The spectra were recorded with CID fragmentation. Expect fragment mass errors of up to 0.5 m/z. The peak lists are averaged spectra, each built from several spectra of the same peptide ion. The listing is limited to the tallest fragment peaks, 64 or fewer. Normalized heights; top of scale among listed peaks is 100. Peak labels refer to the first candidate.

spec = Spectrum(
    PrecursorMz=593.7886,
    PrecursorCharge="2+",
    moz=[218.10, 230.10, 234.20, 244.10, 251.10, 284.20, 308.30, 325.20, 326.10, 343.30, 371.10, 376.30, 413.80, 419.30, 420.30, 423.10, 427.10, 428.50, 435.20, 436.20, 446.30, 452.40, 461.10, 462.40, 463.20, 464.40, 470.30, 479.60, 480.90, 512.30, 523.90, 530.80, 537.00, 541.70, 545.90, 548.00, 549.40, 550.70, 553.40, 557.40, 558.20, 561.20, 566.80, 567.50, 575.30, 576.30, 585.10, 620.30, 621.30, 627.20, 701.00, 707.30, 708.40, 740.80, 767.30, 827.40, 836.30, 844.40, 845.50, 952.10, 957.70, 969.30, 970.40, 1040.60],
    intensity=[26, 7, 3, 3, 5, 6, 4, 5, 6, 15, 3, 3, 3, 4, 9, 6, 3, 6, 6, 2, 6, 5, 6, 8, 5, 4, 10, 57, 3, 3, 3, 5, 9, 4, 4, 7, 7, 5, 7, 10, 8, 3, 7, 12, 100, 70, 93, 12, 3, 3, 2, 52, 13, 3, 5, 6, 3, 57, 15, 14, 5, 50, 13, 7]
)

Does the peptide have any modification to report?
No, none to report.

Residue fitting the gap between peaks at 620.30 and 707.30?
The two peaks differ by 87.00; this matches serine (S), residue mass 87.03.

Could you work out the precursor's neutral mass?
With 1.00728 as the proton mass, (m/z − 1.00728) × 2 = 1185.563 Da.

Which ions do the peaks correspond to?
y2 at 218.10, y4 at 420.30, y6 at 620.30, y7 at 707.30, y8 at 844.40, y9²⁺ at 479.60, y10²⁺ at 537.00, b2 at 230.10, b3 at 343.30, b7 at 767.30, b9 at 969.30, b10 at 1040.60, y8-NH3 at 827.40, y9-H2O²⁺ at 470.30, b3-H2O at 325.20, b3-NH3 at 326.10, b4-H2O at 462.40, b8-H2O at 836.30, prec-H2O²⁺ at 585.10, y6 iso1 at 621.30, y7 iso1 at 708.40, y8 iso1 at 845.50, b9 iso1 at 970.40

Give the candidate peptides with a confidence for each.
NDLHSSLSDAK, very strong

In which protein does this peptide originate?
Sporulation-specific protein 15 (spo15, Q10411), residues 734 to 744.

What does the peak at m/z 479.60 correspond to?
Ion: y9²⁺. m/z: 479.60. Corresponds to the last 9 residues (LHSSLSDAK), charge 2+.

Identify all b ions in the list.
b2, b3, b7, b9 and b10.